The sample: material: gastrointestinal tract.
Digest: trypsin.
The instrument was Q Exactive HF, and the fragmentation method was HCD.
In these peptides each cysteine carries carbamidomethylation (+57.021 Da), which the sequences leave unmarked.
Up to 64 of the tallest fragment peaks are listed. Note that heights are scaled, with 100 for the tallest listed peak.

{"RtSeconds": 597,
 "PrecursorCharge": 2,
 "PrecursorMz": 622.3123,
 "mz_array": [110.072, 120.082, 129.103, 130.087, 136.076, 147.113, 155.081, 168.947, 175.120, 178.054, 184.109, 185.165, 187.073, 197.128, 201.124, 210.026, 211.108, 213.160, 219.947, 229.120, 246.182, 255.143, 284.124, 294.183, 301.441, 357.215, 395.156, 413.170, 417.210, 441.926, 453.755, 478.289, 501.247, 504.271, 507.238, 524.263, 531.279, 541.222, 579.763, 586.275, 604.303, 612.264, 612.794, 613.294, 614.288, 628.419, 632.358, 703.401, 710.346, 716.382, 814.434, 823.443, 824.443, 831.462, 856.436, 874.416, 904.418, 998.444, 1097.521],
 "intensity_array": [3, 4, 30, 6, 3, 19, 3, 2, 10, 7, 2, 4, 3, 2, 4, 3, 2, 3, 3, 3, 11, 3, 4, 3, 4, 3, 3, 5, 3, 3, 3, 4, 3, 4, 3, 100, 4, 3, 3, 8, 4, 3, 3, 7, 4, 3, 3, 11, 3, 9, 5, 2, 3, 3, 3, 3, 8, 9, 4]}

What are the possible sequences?
[Gln->pyro-Glu]-QATEQAKEEVK (0.99)

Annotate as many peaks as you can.
y1-H2O (129.103), y1 (147.113), y6 (703.401), y2 (246.182), b9 (998.444), y1-NH3 (130.087), y7-NH3 (814.434), b4 (413.170), b10 (1097.521), b3 (284.124), y9 2+ (531.279), y4 (504.271), y7 (831.462), b6 (612.264), b4-H2O (395.156), b5 (541.222), y5 (632.358), a2 (155.081), y3-H2O (357.215)

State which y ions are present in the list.
y1, y2, y4, y5, y6, y7 and y9.

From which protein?
Elongation factor 1-gamma (eef1g, Q6PE25), residues 126 to 136.